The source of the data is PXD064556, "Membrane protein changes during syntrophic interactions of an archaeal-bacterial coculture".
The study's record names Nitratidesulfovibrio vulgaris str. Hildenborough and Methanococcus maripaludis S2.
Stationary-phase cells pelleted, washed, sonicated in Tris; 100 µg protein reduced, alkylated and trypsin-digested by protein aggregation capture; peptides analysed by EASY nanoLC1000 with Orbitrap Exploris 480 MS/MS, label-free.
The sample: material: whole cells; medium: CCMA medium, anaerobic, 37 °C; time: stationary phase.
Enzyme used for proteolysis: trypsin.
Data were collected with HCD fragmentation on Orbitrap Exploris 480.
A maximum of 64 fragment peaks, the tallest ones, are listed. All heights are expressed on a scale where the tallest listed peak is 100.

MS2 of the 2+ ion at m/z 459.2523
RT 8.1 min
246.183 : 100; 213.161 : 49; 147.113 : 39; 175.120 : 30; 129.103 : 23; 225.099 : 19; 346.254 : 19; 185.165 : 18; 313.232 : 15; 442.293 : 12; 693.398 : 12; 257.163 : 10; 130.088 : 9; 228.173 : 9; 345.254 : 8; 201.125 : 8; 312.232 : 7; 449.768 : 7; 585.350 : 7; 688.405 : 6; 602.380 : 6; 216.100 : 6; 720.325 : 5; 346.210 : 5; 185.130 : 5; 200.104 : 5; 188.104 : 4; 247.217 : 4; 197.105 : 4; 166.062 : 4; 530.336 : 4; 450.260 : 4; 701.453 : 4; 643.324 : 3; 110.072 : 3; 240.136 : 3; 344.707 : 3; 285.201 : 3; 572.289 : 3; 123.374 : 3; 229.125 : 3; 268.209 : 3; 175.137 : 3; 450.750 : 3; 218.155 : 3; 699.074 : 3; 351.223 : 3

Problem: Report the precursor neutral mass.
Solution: 916.490 Da, from (m/z − 1.00728) × 2.

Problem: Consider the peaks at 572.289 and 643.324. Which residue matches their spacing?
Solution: The difference is 71.035, which corresponds to alanine (A), residue mass 71.037.

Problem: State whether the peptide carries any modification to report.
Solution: No reportable modification.

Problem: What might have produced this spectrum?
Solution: SHYAIAQK (90%)

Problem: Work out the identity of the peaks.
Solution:
147.113 y1
346.210 y3
530.336 y5
693.398 y6
225.099 b2
572.289 b5
643.324 b6
129.103 y1-H2O
130.088 y1-NH3
257.163 y2-H2O
197.105 a2
110.072 H immonium

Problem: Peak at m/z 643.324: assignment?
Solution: m/z 643.324 is assigned as b6, that is, the first 6 residues (SHYAIA), charge 1+.

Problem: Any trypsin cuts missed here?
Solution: None present.

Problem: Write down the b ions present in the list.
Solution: b2, b5 and b6.